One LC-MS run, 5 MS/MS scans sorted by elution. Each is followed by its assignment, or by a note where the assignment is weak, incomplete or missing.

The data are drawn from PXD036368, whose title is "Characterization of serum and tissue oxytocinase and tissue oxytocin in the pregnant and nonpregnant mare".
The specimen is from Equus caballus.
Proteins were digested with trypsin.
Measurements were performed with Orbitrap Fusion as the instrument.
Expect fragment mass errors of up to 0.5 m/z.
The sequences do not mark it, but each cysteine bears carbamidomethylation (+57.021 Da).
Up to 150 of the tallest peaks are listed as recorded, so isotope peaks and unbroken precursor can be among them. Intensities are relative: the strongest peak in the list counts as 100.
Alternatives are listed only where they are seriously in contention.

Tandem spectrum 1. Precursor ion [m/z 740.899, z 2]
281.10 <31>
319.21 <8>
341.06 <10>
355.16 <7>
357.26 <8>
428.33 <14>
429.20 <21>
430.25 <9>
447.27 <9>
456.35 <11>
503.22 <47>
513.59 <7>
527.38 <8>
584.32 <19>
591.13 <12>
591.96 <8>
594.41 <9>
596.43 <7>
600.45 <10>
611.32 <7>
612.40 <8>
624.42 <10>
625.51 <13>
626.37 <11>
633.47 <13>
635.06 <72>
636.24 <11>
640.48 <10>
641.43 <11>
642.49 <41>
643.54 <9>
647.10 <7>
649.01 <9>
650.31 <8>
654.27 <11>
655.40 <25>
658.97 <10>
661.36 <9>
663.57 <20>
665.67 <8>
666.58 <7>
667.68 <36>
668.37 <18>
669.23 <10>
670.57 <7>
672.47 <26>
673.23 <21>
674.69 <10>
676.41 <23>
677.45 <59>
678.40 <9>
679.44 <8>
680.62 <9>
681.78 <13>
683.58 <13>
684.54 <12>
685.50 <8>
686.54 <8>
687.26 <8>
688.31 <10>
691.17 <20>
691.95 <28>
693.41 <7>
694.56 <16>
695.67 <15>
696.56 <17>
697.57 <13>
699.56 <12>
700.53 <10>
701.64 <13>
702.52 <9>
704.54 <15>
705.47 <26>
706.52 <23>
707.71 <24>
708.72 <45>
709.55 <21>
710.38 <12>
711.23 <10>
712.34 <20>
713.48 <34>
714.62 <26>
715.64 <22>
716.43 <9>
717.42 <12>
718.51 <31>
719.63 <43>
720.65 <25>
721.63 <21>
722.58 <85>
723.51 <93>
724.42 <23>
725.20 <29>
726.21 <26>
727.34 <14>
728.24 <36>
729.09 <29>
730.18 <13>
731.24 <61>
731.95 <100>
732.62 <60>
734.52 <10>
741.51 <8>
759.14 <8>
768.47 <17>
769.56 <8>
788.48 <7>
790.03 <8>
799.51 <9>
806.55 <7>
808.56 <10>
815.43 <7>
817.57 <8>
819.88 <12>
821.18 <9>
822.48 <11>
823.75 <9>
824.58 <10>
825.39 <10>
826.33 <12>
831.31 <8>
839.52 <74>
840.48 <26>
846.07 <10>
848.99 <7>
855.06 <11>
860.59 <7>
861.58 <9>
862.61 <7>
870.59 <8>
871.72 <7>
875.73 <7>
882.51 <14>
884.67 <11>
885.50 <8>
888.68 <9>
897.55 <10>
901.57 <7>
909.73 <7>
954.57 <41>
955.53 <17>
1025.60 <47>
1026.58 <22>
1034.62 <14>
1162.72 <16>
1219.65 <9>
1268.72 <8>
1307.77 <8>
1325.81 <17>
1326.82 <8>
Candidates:
  LVSGVAN(deam)ALAHKYH | 0.99
Mods: deamidation on N7
Elemental formula: C67H105N19O19
Calculated monoisotopic mass: 1479.7834 Da
Protein's organism: Equus caballus
Neutral mass: 1479.783 Da
Fragment ions: 319.21 = y2, 357.26 = b4, 428.33 = a5, 447.27 = y3, 456.35 = b5, 527.38 = b6, 584.32 = y4, 624.42 = b7-H2O, 635.06 = y12++, 642.49 = b7, 643.54 = b7 isotope, 655.40 = y5, 713.48 = b8, 731.95 = parent-H2O++, 768.47 = y6, 769.56 = y6 isotope, 808.56 = b9-H2O, 822.48 = y7-NH3, 839.52 = y7, 840.48 = y7 isotope, 897.55 = b10, 954.57 = y8, 955.53 = y8 isotope, 1025.60 = y9, 1026.58 = y9 isotope, 1034.62 = b11, 1162.72 = b12, 1268.72 = y12, 1307.77 = b13-H2O, 1325.81 = b13, 1326.82 = b13 isotope

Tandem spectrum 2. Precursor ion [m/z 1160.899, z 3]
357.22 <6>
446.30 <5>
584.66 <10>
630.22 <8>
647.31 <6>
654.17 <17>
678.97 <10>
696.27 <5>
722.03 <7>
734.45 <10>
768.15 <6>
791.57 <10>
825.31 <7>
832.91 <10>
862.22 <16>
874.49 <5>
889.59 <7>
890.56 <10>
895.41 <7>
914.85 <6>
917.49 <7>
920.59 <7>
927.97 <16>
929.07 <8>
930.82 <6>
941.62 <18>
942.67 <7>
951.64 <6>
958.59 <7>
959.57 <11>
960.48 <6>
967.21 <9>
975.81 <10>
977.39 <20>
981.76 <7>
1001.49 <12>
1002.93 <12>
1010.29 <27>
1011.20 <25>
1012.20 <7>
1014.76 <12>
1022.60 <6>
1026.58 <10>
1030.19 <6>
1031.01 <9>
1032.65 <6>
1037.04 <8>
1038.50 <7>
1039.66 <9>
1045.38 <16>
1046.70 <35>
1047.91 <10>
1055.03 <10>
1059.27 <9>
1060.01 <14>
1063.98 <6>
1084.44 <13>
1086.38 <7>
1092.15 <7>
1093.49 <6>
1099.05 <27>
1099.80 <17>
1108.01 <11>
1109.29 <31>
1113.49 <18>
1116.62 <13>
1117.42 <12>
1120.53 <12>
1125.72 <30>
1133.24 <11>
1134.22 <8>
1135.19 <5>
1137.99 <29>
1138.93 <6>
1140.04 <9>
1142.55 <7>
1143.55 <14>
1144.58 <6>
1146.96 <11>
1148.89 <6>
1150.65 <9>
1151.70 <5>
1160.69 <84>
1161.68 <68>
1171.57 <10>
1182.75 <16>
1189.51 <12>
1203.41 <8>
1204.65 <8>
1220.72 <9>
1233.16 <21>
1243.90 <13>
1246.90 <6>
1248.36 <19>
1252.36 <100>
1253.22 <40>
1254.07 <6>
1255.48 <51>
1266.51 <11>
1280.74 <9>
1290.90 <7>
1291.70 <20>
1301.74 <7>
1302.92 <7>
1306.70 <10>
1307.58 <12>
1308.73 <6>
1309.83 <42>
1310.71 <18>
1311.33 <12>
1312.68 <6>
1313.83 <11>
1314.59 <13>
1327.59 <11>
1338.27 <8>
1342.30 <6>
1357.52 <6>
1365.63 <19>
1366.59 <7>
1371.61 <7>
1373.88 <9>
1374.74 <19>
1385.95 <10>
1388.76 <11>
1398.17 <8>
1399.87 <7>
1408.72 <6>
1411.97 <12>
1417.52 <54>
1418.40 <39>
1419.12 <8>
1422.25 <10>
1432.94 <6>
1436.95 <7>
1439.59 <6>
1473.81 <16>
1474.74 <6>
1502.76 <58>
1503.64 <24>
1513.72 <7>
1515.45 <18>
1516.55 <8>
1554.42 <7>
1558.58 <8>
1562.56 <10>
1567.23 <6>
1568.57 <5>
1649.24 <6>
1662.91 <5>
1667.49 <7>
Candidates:
  GQYQGLSQDPNSLSNLDQDLPNNM(ox)IHQVPIK isolated at M+1 | 0.65
  GQYQGLSQDPN(deam)SLSNLDQDLPNNM(ox)IHQVPIK | 0.10
Neutral mass: 3479.675 Da (M+1 peak)
Fragment ions under the best match: 357.22 = y3, 647.31 = b6, 734.45 = b7, 862.22 = b8, 889.59 = y15++, 977.39 = b9, 1002.93 = y17++, 1031.01 = b19++, 1046.70 = y18++, 1099.05 = y29+++, 1146.96 = y20++, 1171.57 = b11-NH3, 1252.36 = y22++, 1306.70 = y11, 1309.83 = y23++, 1314.59 = b24-H2O++, 1373.88 = y24++, 1388.76 = b13, 1417.52 = y25++, 1473.81 = y26++, 1562.56 = b28++, 1662.91 = y14, 1667.49 = b30++

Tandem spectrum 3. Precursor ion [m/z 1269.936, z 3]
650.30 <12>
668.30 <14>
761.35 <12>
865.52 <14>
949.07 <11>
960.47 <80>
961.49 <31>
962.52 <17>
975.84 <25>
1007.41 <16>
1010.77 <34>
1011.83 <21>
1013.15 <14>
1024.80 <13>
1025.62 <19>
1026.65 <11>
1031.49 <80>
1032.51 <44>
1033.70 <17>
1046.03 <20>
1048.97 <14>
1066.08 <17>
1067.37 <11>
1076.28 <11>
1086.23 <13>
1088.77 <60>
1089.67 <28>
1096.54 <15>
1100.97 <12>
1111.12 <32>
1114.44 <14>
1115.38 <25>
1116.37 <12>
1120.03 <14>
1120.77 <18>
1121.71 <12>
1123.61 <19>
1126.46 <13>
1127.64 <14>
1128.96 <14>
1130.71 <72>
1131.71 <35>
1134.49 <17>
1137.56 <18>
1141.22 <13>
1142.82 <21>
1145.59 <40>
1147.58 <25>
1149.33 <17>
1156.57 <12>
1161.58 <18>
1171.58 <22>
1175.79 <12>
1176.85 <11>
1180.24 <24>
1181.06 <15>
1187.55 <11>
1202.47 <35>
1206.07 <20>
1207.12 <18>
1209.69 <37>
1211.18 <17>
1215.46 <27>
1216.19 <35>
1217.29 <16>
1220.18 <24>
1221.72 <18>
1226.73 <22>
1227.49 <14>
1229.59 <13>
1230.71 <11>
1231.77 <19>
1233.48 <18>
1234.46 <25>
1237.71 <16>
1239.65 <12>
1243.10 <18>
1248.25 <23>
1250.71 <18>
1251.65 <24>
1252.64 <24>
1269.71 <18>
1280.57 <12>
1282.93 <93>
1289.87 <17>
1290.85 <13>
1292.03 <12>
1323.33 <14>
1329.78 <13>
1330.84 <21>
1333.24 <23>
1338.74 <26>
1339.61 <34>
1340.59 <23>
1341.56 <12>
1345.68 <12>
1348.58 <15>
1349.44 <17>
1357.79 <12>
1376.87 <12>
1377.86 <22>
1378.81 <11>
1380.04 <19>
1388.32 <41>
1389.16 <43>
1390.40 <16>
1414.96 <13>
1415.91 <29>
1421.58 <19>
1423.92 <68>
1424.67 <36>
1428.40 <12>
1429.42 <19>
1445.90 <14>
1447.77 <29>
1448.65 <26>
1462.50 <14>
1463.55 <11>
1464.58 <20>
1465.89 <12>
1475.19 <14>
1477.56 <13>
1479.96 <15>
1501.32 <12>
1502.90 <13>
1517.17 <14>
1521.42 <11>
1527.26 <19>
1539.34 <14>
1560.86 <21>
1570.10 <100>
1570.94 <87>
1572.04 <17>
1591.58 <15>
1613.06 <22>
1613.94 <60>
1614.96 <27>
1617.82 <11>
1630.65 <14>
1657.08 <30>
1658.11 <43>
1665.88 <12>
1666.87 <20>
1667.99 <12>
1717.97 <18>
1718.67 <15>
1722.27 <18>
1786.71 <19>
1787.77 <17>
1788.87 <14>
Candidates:
  DSYGASSPWCDYQLRPNFTIAM(ox)VVAPELFTPEK isolated at M+2 | 0.65
  DSYGASSPWCDYQLRPN(deam)FTIAM(ox)VVAPELFTPEK isolated at M+1 | 0.25
The extra dalton could be deamidation or an isotope peak.
Protein's organism: Equus caballus
Neutral mass: 3806.786 Da (M+2 peak)
Fragment ions under the best match: 668.30 = b7, 960.47 = y8, 961.49 = y8 isotope, 1010.77 = y18++, 1031.49 = y9, 1032.51 = y9 isotope, 1088.77 = y19++, 1123.61 = b19++, 1130.71 = y10, 1131.71 = y10 isotope, 1145.59 = y20++, 1180.24 = b20++, 1215.46 = b21++, 1229.59 = y11, 1230.71 = y11 isotope, 1338.74 = b23++, 1388.32 = b24++, 1423.92 = b25++, 1428.40 = y24++, 1447.77 = y13, 1448.65 = y13 isotope, 1521.42 = y25++, 1560.86 = y14, 1570.10 = y26++, 1630.65 = b14, 1657.08 = y28++, 1666.87 = b29++, 1786.71 = b15, 1787.77 = b15 isotope

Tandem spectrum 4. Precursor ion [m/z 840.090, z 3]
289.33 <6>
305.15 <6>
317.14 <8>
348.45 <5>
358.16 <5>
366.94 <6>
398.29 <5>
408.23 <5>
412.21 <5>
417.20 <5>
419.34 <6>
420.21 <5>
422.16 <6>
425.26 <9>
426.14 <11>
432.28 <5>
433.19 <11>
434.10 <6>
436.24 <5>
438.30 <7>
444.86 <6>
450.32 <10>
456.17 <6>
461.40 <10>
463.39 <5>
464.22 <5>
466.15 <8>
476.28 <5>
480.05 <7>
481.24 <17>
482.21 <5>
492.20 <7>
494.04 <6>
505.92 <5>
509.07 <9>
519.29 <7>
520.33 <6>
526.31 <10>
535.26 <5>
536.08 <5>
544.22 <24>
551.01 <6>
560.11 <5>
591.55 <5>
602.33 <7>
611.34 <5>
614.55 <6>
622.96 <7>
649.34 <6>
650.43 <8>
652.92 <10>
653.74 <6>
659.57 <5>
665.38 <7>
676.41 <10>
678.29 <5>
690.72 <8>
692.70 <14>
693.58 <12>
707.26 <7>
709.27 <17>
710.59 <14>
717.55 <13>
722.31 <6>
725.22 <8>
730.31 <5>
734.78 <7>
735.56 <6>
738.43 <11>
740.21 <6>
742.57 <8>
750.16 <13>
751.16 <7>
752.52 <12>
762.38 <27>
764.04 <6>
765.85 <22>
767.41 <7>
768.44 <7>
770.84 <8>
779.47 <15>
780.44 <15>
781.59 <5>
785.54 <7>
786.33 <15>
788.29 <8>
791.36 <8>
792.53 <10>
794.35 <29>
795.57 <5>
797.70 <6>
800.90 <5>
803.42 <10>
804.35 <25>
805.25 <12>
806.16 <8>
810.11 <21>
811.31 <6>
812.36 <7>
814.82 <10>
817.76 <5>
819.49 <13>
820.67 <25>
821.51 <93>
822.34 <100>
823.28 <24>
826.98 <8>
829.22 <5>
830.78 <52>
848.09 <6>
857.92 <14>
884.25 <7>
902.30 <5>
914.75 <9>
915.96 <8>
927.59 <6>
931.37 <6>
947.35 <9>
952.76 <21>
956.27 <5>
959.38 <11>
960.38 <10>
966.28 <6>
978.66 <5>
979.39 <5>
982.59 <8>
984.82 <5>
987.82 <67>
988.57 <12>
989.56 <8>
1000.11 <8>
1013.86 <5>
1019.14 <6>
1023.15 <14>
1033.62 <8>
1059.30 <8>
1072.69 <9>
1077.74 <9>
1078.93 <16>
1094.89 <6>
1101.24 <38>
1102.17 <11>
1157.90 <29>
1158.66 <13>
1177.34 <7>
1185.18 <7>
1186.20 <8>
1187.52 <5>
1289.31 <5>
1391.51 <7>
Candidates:
  DGQGDAPPTPPTPVDLELDWVLGK isolated at M+1 | 0.99
Mods: none
Elemental formula: C113H173N27O38
Calculated monoisotopic mass: 2516.2435 Da
Protein's organism: Equus caballus
Neutral mass: 2517.248 Da (M+1 peak)
Fragment ions: 317.14 = y3, 358.16 = b4, 544.22 = b6, 602.33 = y5, 692.70 = y12++, 717.55 = y6, 738.43 = b8, 821.51 = b9-H2O, 822.34 = b9-NH3, 823.28 = b9-NH3 isotope, 830.78 = y7 or y15-H2O++, 959.38 = y8, 987.82 = y18++, 1023.15 = y19++, 1072.69 = y9, 1101.24 = b21++, 1157.90 = b22++, 1186.20 = b23++

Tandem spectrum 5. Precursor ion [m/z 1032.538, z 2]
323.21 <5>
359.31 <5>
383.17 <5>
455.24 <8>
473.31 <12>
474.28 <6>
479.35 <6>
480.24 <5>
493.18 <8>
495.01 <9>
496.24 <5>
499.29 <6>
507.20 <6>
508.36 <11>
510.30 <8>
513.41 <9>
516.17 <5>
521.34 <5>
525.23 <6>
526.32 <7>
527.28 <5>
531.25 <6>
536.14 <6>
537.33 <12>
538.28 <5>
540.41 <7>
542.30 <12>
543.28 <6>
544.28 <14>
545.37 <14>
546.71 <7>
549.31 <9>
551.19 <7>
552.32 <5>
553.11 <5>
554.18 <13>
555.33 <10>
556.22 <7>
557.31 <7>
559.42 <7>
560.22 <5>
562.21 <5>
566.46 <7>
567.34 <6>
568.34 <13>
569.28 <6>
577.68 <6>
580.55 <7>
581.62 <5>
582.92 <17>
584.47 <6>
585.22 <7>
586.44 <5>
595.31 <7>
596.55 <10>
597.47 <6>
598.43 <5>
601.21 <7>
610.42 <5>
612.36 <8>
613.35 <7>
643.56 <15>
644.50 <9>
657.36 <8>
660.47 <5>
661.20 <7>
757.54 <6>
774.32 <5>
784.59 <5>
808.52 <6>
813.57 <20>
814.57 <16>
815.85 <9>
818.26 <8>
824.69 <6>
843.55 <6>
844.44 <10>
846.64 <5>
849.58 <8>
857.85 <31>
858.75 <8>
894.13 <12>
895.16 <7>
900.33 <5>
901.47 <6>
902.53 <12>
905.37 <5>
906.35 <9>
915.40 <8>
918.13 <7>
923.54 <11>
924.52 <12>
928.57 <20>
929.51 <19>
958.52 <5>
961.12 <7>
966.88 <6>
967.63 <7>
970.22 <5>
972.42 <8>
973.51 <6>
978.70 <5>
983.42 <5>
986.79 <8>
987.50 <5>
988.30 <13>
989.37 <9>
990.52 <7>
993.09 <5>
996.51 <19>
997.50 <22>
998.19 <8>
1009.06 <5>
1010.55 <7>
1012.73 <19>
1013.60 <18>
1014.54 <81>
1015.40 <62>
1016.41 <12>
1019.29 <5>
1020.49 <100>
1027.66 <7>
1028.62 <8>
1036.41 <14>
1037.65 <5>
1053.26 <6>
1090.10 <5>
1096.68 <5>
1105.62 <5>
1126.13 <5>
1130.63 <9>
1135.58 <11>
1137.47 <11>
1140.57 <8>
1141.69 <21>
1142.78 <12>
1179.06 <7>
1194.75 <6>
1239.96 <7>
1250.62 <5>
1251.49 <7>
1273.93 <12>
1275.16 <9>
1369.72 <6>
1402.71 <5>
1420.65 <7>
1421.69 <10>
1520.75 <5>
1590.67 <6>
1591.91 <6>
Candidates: none found
Neutral mass: 2063.061 Da